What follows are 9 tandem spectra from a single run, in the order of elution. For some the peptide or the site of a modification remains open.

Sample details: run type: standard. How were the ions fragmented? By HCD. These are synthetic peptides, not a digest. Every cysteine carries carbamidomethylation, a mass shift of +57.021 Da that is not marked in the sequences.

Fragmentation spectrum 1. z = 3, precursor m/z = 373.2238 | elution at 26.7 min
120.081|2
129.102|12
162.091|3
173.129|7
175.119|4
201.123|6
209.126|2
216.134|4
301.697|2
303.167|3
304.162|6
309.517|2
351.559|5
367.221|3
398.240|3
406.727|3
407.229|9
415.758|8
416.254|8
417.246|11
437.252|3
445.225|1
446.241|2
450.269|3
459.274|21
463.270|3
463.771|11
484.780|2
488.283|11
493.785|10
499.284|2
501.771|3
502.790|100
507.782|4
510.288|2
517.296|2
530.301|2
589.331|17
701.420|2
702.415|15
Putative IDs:
1) LSSKLTALER - 0.99
Modified residues: none | Cleavages seen: 9 of 9 | Order not shown by the fragments: none
Peak labels:
  502.790 y9++
  459.274 y8++
  589.331 y5+
  702.415 y6+
  488.283 y4+
  417.246 y3+
  493.785 y9-H2O++
  415.758 y7++
  416.254 b4+
  173.129 a2+
  304.162 y2+
  201.123 b2+
  175.119 y1+
  216.134 int(SK)
  303.167 int(SSK)
  367.221 p-H2O+++
  450.269 y8-H2O++
  463.270 b9-H2O++
  398.240 b4-H2O+
  209.126 y3++
  701.420 b7+

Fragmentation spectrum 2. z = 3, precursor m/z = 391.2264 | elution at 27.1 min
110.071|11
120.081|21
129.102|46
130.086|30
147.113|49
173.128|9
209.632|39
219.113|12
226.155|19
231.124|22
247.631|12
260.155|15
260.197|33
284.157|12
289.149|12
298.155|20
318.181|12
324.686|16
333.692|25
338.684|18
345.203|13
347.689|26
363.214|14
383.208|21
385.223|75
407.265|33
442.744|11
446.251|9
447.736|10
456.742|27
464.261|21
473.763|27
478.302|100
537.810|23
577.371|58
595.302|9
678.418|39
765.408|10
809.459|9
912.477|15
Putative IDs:
1) PKHMTVAFLK - 0.99
Modified residues: none | Cleavages seen: 9 of 9 | Order not shown by the fragments: none
Peak labels:
  478.302 y4+
  385.223 p-H2O+++
  577.371 y5+
  147.113 y1+
  129.102 y1-H2O+
  678.418 y6+
  260.197 y2+
  407.265 y3+
  130.086 y1-NH3+
  456.742 b8++
  473.763 y8++
  347.689 b6++
  537.810 y9++
  383.208 b7++
  120.081 Imm-F
  298.155 b5++
  226.155 b2+
  338.684 b6-H2O++
  912.477 b8+
  363.214 b3+
  345.203 b3-H2O+
  219.113 int(AF)
  318.181 int(VAF)
  247.631 b4++
  289.149 b5-H2O++
  110.071 Imm-H
  447.736 b8-H2O++
  765.408 b7+
  595.302 b5+
  809.459 y7+

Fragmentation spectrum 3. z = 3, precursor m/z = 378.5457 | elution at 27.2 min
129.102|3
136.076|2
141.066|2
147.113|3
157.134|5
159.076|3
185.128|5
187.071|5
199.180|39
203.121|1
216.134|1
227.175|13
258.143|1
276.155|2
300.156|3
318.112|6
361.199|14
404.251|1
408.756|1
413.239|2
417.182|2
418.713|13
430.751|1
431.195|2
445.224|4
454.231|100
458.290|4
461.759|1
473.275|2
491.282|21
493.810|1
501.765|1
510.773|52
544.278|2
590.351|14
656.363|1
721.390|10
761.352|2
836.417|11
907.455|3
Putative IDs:
1) LLADMVSKEK - 0.99
Modified residues: none | Cleavages seen: 9 of 9 | Order not shown by the fragments: none
Peak labels:
  454.231 y8++
  510.773 y9++
  199.180 a2+
  491.282 y4+
  590.351 y5+
  361.199 y6++
  418.713 y7++
  227.175 b2+
  836.417 y7+
  721.390 y6+
  318.112 int(ADM)
  185.128 int(LA)
  157.134 int(LA-CO)
  187.071 int(AD)
  445.224 y8-H2O++
  907.455 y8+
  300.156 int(LAD)
  129.102 y1-H2O+
  147.113 y1+
  159.076 int(AD-CO)
  413.239 b4+
  473.275 y4-H2O+
  276.155 y2+
  431.195 int(LADM)
  544.278 b5+
  417.182 int(ADMV)
  404.251 y3+
  216.134 int(SK)
  501.765 y9-H2O++
  258.143 y2-H2O+

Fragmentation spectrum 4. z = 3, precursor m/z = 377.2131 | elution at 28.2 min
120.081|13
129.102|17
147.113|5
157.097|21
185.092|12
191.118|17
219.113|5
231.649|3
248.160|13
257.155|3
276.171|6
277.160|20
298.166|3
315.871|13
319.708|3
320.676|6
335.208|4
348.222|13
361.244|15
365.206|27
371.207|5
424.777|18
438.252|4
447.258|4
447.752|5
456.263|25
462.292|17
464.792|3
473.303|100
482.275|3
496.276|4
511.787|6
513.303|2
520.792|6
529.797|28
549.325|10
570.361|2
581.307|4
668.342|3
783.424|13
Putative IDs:
1) AFKSFSTLTK - 0.99
Modified residues: none | Cleavages seen: 8 of 9 | Order not shown by the fragments: S4-F5
Peak labels:
  529.797 y9++
  456.263 y8++
  462.292 y4+
  129.102 y1-H2O+
  191.118 a2+
  361.244 y3+
  248.160 y2+
  783.424 y7+
  120.081 Imm-F
  549.325 y5+
  520.792 y9-H2O++
  447.752 y8-NH3++
  371.207 p-H2O+++
  147.113 y1+
  219.113 b2+
  447.258 y8-H2O++
  581.307 b5+
  231.649 y4++
  668.342 b6+

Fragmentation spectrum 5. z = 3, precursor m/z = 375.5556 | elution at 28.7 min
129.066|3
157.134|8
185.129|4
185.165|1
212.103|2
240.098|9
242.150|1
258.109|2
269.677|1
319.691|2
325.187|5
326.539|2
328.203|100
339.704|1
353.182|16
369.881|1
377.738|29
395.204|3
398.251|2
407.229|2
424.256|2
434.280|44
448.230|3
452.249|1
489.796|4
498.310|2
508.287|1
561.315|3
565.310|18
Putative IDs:
1) EQLVPRLGGR - 0.90
Modified residues: none | Cleavages seen: 4 of 9 | Order not shown by the fragments: P5-R10
Peak labels:
  328.203 y6++
  434.280 y8++
  377.738 y7++
  353.182 b3-H2O+
  240.098 b2-H2O+
  489.796 y9-NH3++
  498.310 y9++
  319.691 y6-NH3++
  258.109 b2+
  452.249 b4-H2O+
  369.881 p-NH3+++
  242.150 int(QL)

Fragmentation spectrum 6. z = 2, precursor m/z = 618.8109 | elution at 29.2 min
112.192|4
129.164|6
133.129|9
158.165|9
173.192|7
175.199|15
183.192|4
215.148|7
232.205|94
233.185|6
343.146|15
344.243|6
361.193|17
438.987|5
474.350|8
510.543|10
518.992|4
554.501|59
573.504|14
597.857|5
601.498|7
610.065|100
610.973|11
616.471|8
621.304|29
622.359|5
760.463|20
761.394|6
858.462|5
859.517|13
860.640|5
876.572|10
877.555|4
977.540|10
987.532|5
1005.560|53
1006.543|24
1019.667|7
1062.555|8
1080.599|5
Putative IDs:
1) EACVRFLEGR - 0.60
Peak labels: no assignments

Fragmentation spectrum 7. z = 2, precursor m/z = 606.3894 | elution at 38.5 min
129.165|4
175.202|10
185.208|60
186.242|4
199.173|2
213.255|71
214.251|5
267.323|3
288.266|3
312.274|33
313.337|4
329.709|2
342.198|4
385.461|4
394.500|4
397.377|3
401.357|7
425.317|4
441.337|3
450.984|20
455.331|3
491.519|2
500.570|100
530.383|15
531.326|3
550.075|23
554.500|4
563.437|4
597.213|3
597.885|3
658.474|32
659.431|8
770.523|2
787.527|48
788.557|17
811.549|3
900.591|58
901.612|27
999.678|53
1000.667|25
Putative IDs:
1) LVVLEKELLR - 0.60
Peak labels:
  425.317 b4+
  597.885 p-NH3++

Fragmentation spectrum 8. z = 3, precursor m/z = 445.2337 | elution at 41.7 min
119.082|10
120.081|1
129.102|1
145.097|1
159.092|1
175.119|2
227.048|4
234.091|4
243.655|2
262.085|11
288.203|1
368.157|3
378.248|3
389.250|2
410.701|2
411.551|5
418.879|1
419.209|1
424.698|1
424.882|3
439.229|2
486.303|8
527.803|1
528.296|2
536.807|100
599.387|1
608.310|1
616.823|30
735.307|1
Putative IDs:
1) TCWMRLPTLR - 0.99
Modified residues: only the fixed ones | Cleavages seen: 8 of 9 | Order not shown by the fragments: W3-M4
Peak labels:
  536.807 y8++
  616.823 y9++
  262.085 b2+
  486.303 y4+
  411.551 y9+++
  234.091 a2+
  378.248 y6++
  368.157 b5++
  175.119 y1+
  243.655 y4++
  439.229 p-H2O+++
  389.250 y3+
  528.296 y8-NH3++
  735.307 b5+
  159.092 Imm-W
  288.203 y2+
  599.387 y5+
  527.803 y8-H2O++
  424.698 b6++
  608.310 y9-NH3++

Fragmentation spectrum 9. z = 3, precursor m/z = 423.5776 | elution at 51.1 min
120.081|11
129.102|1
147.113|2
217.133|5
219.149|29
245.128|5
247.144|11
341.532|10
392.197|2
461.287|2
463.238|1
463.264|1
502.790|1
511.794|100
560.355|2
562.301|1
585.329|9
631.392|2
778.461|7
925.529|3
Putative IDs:
1) VFPFFAVWKK - 0.99
Modified residues: none | Cleavages seen: 8 of 9 | Order not shown by the fragments: W8-K9
Peak labels:
  511.794 y8++
  219.149 a2+
  247.144 b2+
  120.081 Imm-F
  341.532 y8+++
  585.329 y9++
  778.461 y6+
  217.133 int(FP-CO)
  245.128 int(FP)
  925.529 y7+
  631.392 y5+
  461.287 y3+
  147.113 y1+
  392.197 int(FPF)
  560.355 y4+
  463.264 y7++
  562.301 int(PFFAV)
  129.102 y1-H2O+